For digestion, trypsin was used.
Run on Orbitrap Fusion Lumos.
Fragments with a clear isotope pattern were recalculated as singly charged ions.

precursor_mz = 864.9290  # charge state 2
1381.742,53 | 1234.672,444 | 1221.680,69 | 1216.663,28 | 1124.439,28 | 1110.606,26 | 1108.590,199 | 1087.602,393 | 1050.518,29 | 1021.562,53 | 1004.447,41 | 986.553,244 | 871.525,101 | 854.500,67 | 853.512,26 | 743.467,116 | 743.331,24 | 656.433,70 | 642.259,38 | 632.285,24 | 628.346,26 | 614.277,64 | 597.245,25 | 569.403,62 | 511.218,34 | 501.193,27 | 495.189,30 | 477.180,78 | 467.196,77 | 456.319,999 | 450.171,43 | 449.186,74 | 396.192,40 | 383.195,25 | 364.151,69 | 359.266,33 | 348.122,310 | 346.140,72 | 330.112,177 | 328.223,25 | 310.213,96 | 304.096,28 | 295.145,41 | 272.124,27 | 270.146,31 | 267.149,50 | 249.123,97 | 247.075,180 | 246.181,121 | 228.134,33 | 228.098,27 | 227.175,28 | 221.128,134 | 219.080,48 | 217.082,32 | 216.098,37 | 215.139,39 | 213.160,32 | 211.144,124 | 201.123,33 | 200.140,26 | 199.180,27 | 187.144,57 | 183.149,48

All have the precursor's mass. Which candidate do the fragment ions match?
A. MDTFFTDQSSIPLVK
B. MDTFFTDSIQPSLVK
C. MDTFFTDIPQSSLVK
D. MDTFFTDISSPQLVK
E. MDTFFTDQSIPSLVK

(A)
How many b and y ions does each candidate match? 15 for A, 11 for B, 11 for C, 11 for D and 13 for E.

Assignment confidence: 0.99
Assignments: 246.18 -> y2 | 359.27 -> y3 | 456.32 -> y4 | 569.40 -> y5 | 656.43 -> y6 | 743.47 -> y7 | 871.53 -> y8 | 986.55 -> y9 | 1087.60 -> y10 | 1234.67 -> y11 | 1381.74 -> y12 | 247.08 -> b2 | 348.12 -> b3 | 495.19 -> b4 | 642.26 -> b5 | 853.51 -> y8-H2O | 854.50 -> y8-NH3 | 1216.66 -> y11-H2O | 330.11 -> b3-H2O | 477.18 -> b4-H2O | 219.08 -> a2 | 467.20 -> a4 | 183.15 -> internal IP-CO | 201.12 -> internal SI | 211.14 -> internal IP | 213.16 -> internal LV | 216.10 -> internal QS | 217.08 -> internal DT | 221.13 -> internal TF-CO | 249.12 -> internal TF | 267.15 -> internal FF-CO | 295.15 -> internal FF | 310.21 -> internal PLV | 346.14 -> internal DTF-H2O | 364.15 -> internal DTF | 396.19 -> internal TFF | 511.22 -> internal DTFF